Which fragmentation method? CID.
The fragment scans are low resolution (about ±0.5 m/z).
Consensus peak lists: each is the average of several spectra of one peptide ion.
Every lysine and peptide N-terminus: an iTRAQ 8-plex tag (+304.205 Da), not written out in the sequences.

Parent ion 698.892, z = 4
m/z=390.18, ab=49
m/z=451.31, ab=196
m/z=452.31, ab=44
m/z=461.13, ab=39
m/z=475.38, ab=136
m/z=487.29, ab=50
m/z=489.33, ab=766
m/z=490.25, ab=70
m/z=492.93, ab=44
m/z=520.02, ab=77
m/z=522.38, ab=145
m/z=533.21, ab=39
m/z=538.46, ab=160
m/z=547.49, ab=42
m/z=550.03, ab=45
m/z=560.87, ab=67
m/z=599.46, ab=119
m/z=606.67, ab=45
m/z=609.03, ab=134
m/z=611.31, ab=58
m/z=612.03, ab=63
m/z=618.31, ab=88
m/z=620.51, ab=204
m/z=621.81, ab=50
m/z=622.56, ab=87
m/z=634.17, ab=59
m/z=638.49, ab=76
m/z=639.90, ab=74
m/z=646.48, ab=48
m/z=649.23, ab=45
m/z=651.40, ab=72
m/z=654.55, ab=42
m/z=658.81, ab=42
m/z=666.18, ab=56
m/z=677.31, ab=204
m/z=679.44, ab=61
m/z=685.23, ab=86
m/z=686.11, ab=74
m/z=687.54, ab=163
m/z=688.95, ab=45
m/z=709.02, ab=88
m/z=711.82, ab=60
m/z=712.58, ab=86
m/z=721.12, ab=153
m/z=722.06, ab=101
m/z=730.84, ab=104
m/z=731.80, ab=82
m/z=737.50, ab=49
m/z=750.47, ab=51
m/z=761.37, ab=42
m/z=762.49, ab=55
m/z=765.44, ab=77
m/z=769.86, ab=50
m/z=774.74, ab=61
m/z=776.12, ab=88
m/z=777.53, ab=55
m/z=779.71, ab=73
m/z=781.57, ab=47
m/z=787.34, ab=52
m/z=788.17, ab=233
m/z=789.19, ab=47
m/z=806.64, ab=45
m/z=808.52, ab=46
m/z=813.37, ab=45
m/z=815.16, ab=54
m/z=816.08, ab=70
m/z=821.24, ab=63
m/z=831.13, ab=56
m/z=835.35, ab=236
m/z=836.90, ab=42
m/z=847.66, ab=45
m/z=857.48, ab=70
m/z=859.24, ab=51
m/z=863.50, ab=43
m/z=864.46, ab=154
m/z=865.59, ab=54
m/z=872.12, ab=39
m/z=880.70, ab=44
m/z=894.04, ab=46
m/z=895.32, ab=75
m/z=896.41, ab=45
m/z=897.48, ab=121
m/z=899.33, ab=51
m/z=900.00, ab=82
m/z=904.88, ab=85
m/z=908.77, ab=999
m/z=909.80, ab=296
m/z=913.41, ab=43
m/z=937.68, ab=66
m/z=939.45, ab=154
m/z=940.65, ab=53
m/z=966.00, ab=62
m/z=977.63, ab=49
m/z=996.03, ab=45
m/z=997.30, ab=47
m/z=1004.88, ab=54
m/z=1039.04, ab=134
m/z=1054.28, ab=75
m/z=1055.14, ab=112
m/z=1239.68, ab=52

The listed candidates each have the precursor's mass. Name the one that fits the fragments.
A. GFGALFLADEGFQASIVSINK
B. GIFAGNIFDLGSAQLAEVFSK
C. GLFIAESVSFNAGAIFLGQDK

GIFAGNIFDLGSAQLAEVFSK (B). Per candidate, the matched b and y ions number 8 for A, 16 for B and 6 for C.

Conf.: 0.99
Fragment ions: y1 451.31; y1 13C 452.31; b2 475.38; b7(2+) 489.33; y2 538.46; b9(2+) 620.51; b3 622.56; b10(2+) 677.31; y3 685.23; y11(2+) 721.12; b5 750.47; y13(2+) 835.35; b6 864.46; b6 13C 865.59; b15(2+) 904.88; y14(2+) 908.77; b7 977.63; b9 1239.68